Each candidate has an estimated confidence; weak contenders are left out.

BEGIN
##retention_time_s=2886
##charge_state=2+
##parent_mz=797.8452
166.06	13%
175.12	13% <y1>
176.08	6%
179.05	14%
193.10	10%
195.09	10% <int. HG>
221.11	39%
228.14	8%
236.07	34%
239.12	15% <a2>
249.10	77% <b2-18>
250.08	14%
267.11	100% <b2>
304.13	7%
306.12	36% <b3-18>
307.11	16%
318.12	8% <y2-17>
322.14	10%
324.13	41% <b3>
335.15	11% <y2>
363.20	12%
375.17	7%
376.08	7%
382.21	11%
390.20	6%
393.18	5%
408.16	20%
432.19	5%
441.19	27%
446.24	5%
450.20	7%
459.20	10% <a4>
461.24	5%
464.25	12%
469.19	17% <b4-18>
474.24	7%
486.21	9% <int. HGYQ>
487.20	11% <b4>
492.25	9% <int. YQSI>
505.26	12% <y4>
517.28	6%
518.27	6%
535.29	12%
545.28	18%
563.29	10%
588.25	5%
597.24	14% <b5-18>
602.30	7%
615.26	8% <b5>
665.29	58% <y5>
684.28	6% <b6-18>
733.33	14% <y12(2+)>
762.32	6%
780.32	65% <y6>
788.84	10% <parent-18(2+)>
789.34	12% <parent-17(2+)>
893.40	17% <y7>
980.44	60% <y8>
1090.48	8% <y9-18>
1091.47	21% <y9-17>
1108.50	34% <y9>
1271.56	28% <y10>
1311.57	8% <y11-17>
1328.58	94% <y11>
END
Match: EHGYQSIDC[Carbamidomethyl]GIC[Carbamidomethyl]R, probability 99%
Modifications: carbamidomethylation on C9 and carbamidomethylation on C12 | Chemical formula: C64H99N21O23S2 | Theoretical neutral mass: 1593.6664 Da | Precursor error: +5.9 ppm | Matched intensity: 69% | Bonds covered: 11 of 12 | Protein: Gephyrin (BmGphn, A0A2Z6BY24) | Neutral mass: 1593.676 Da | Stretches of unproven order: G10-I11

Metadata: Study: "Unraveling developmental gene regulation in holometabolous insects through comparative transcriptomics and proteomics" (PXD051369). Species: Bombyx mori. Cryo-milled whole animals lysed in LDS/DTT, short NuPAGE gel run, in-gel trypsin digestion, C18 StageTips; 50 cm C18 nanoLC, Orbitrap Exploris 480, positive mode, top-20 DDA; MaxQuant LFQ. Digestion was done with trypsin. Instrument: Orbitrap Exploris 480; fragmentation: HCD.